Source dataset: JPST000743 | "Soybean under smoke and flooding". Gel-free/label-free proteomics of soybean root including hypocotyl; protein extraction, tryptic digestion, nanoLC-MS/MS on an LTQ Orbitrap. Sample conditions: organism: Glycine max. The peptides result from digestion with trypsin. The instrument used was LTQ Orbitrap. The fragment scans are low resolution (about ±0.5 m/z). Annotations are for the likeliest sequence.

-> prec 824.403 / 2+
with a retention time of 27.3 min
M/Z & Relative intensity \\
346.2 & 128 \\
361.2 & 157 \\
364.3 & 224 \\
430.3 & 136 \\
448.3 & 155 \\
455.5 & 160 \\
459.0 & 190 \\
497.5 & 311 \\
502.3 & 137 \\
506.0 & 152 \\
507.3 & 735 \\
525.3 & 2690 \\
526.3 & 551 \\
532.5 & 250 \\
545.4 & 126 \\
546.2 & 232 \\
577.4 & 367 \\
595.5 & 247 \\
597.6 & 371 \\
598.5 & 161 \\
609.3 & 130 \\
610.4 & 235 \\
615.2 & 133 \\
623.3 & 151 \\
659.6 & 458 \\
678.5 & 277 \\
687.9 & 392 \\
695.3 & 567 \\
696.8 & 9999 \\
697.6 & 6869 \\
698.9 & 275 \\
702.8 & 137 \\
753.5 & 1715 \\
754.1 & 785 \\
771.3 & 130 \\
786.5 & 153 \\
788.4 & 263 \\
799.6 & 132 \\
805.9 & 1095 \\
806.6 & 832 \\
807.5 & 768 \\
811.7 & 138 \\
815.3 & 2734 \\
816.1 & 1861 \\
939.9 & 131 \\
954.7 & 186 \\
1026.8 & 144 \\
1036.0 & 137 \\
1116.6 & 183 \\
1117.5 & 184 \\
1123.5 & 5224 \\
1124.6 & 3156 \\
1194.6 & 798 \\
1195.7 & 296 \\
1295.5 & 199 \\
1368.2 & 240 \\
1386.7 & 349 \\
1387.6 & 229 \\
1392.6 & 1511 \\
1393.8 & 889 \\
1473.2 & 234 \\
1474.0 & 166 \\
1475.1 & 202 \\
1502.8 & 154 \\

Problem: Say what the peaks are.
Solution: 361.2 -> y3 +VSR, 532.5 -> y5 +GN, 695.3 -> y6 +Y, 1123.5 -> y10, 1194.6 -> y11 +A, 1392.6 -> y13 +PT, 696.8 -> y13^2, 753.5 -> y14^2 +L, 525.3 -> b6, 1116.6 -> b11, 1386.7 -> b14 +GNV, 678.5 -> y6-NH3, 687.9 -> y13-H2O^2, 507.3 -> b6-H2O, 497.5 -> a6, 806.6 -> b9-H2O or y7-H2O, 815.3 -> precursor-H2O^2, 526.3 -> b6 M+1, 1124.6 -> y10 M+1, 1195.7 -> y11 M+1, 1387.6 -> b14 M+1, 1393.8 -> y13 M+1

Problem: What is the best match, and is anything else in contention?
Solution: AALPTAPSDEYGNVSR (99%)